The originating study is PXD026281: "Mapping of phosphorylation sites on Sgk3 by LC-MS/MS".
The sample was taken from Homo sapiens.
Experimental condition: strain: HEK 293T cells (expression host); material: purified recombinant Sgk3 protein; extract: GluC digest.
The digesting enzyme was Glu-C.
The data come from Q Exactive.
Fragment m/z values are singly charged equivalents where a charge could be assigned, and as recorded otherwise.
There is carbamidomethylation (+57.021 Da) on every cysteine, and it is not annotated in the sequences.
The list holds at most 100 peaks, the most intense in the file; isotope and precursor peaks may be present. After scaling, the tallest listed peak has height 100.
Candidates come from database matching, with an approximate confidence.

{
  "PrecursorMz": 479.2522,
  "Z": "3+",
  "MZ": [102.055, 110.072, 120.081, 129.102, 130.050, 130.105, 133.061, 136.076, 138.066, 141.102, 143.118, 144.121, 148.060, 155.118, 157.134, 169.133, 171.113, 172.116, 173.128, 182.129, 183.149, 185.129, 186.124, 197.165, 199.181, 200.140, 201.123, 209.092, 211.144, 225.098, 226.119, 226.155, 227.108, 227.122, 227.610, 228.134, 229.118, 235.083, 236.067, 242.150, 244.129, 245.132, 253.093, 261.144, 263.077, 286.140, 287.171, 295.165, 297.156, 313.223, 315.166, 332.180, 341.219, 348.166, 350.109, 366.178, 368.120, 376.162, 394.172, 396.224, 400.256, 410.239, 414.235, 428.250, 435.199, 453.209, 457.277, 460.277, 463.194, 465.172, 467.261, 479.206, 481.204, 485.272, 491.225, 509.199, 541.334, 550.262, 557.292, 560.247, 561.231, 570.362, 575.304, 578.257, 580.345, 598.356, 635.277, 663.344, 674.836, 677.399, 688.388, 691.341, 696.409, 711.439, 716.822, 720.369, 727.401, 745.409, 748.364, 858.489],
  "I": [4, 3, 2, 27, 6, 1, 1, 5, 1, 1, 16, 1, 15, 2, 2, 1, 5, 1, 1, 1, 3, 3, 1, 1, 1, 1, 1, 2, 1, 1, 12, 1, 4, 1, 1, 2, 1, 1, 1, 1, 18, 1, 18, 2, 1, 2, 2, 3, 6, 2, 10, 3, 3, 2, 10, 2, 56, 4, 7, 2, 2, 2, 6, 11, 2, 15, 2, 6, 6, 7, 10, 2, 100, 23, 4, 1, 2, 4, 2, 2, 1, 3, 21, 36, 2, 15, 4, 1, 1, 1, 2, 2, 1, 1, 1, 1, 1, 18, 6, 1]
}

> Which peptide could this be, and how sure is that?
{"DHDIPIGIDKALE": 0.99}

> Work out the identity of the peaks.
Imm-E (102.055), Imm-H (110.072), y(1)-H2O (130.050), internal-IG-CO (143.118), internal-IG-CO M+1 (144.121), y(1) (148.060), internal-AL-CO (157.134), internal-IG (171.113), internal-IG M+1 (172.116), internal-IP-CO (183.149), internal-AL (185.129), internal-KA (200.140), internal-DI-CO (201.123), internal-IP (211.144), a(2) (225.098), internal-DI (229.118), b(2)-H2O (235.083), internal-DK (244.129), internal-DK M+1 (245.132), b(2) (253.093), y(2) (261.144), internal-GID (286.140), internal-KAL (313.223), internal-DKA (315.166), y(3) (332.180), b(3)-H2O (350.109), internal-HDI (366.178), b(3) (368.120), internal-GIDK (414.235), internal-IDKA (428.250), a(4) (453.209), y(4) (460.277), b(4)-H2O (463.194), b(4) (481.204), a(5) (550.262), y(5)-H2O (557.292), b(5)-H2O (560.247), y(5) (575.304), b(5) (578.257), a(6) (663.344), y(6) (688.388), b(6) (691.341), a(7) (720.369), y(7)-H2O (727.401), y(7) (745.409), b(7) (748.364), y(8) (858.489)

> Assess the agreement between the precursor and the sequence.
Compared with the calculated m/z (479.2524), the error amounts to -0.5 ppm.

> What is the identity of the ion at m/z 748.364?
Peak at m/z 748.364, assigned b(7): the first 7 residues (DHDIPIG), charge 1+.

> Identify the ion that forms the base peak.
The ion b(4) accounts for m/z 481.204: the first 4 residues (DHDI), charge 1+.